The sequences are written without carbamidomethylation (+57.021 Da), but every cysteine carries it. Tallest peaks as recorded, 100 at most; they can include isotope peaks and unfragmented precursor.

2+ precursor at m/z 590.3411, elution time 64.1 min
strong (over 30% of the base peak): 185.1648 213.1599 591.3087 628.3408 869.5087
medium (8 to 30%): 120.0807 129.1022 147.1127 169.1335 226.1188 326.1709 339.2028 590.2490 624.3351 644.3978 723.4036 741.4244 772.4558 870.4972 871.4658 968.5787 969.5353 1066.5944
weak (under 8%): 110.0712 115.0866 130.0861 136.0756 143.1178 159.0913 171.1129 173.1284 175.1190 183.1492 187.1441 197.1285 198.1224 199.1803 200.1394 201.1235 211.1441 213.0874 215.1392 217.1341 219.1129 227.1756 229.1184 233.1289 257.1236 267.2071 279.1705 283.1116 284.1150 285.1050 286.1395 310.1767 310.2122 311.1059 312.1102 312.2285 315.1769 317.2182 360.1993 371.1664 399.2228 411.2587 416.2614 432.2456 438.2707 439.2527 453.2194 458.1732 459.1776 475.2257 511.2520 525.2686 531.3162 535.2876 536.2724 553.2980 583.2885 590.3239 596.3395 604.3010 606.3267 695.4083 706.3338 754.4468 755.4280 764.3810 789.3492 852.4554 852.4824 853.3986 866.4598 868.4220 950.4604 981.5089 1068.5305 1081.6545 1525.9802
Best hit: IPVELPDLAGR
Conf.: confident
PTMs: none | Molecular formula: C53H90N14O16 | Calculated monoisotopic mass: 1178.6659 Da | Share of listed intensity explained: 15% | Order taken from the database: P6-D7, L8-G10
Annotated peaks: y1 175.1190, a2 183.1492, b2 211.1441, b3 310.2122, a4 411.2587, y4 416.2614, b4 439.2527, y6 628.3408, y7 741.4244, y8-18 852.4554, y9 969.5353, y10 1066.5944

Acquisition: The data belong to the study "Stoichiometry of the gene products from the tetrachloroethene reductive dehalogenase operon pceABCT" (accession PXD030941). Digestion of the proteins employed trypsin. The instrument in this experiment was Orbitrap Exploris 480.